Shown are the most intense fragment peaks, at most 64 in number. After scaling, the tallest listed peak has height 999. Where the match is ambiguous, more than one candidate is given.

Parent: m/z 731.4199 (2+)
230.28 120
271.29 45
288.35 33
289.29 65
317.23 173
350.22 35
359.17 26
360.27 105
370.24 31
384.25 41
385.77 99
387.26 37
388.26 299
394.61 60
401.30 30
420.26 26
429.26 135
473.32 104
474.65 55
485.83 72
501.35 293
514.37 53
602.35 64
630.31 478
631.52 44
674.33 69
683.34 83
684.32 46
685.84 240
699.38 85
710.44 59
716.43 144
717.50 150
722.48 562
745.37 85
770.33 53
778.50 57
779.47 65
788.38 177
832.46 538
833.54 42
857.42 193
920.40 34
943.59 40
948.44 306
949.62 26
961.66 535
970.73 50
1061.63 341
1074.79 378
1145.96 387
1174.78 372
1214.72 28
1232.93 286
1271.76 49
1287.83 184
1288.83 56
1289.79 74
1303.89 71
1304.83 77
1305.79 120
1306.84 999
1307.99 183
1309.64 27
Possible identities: {"(tmt)-SAIESAC(cam)LLLR": 0.99}
Chemical formula: C60[13C]4H113N16[15N]O19S
Calculated monoisotopic mass: 1460.8224 Da
Mass error: +2.0 ppm
Bond coverage: 10 of 10
From protein: T-complex protein 1 subunit gamma (PAPYR_254, A0ABQ8UV95)
Residues: 523-533
Organism: Paratrimastix pyriformis
Order not shown by the fragments: none
Matched peaks: 271.29 -> y2-NH3 | 288.35 -> y2 | 289.29 -> a1 | 317.23 -> b1 | 360.27 -> a2 | 370.24 -> b2-H2O | 384.25 -> y3-NH3 | 388.26 -> b2 | 401.30 -> y3 | 473.32 -> a3 | 501.35 -> b3 | 514.37 -> y4 | 602.35 -> a4 | 630.31 -> b4 | 674.33 -> y5 | 699.38 -> b5-H2O | 717.50 -> b5 | 722.48 -> prec-H2O(2+) | 745.37 -> y6 | 770.33 -> b6-H2O | 788.38 -> b6 | 832.46 -> y7 | 833.54 -> y7 M+1 | 943.59 -> y8-H2O | 948.44 -> b7 | 949.62 -> b7 M+1 | 961.66 -> y8 | 1061.63 -> b8 | 1074.79 -> y9 | 1145.96 -> y10 | 1174.78 -> b9 | 1287.83 -> b10 | 1288.83 -> b10 M+1

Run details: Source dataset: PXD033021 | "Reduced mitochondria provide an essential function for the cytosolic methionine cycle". Origin (species): Paratrimastix pyriformis. Sample details: material: cells; tmt channels: differential centrifugation subcellular fractions (LOPIT). Protease used: trypsin. For these measurements the instrument was Orbitrap Fusion and fragmentation was done by CID. Fragments were measured at unit resolution, so match them within 0.5 m/z.